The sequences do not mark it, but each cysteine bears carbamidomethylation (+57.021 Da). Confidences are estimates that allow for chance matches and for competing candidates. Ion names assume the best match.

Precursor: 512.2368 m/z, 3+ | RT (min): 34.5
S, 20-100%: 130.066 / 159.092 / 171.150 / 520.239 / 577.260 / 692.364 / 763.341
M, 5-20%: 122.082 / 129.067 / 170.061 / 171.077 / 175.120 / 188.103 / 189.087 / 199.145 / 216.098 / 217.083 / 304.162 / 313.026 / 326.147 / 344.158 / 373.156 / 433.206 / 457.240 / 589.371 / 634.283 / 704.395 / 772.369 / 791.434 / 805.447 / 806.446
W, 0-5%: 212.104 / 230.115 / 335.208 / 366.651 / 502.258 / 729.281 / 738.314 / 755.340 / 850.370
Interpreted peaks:
175.120: y1
304.162: y2
433.206: y3
520.239: y4
577.260: y5
763.341: y6
850.370: y7
216.098: b2
344.158: b3
457.240: b4
772.369: b7
326.147: b3-H2O
755.340: b7-NH3
188.103: a2
189.087: int. SE-CO
212.104: int. TQ-H2O
217.083: int. SE
230.115: int. TQ
159.092: immonium W
Top hit: NTQINNSWGSEER, 99%
Chemical formula: C62H95N21O25
Matched intensity: 56%
Precursor neutral mass: 1533.689 Da

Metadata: Sample origin: Homo sapiens. Digested with trypsin. The method of fragmentation was HCD.